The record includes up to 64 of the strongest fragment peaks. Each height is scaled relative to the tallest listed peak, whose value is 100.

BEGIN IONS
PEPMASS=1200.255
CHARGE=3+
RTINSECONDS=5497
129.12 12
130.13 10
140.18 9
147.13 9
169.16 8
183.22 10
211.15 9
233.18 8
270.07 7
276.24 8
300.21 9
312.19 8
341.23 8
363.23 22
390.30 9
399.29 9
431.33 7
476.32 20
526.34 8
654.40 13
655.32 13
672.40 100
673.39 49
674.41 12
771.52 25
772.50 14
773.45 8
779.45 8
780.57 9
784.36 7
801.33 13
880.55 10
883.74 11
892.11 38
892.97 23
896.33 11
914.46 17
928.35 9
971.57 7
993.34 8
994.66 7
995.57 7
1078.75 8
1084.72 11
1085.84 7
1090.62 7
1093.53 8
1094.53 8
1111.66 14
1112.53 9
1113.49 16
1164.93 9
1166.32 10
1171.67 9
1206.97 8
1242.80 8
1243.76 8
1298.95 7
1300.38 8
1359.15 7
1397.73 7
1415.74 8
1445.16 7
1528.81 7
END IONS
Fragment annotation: y1 +K (147.13); y2 +E (276.24); y3 +S (363.23); y4 +L (476.32); y6 +PV (672.40); y7 +V (771.52); y11 (1242.80); y17(2+) (892.11); b3 +NGQ (300.21); b8 (801.33); b9 +I (914.46); b10 +G (971.57); b20(2+) (993.34); y1-H2O (129.12); b8-NH3 (784.36); y6-H2O or b7-H2O (654.40); y6 M+1 (673.39); y7 M+1 (772.50)
Rank 1: NGQESGVEIGIDTIQFGAPASNGNENEVVPVLSEK
Reliability: 90%
Chemical formula: C153H244N42O58
Calculated mass: 3597.7435 Da
Intensity explained: 48%
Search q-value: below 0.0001
Taxon: Mus musculus
Observed mass: 3597.743 Da
Order not shown by the fragments: N1-Q3, E4-E8, I11-A18, P19-A20, S21-N24, E25-V28, P30-V31

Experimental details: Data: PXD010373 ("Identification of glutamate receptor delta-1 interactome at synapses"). The sample was sourced from Mus musculus. Recorded for this sample: strain: Swiss; material: brain synaptic membrane fraction; time: postnatal day 15; extract: immunoprecipitation, on-bead tryptic digest. Proteins were subjected to digestion with trypsin. Spectra were acquired by HCD fragmentation; the instrument was Orbitrap Fusion Lumos. Fragment tolerance: 0.5 m/z.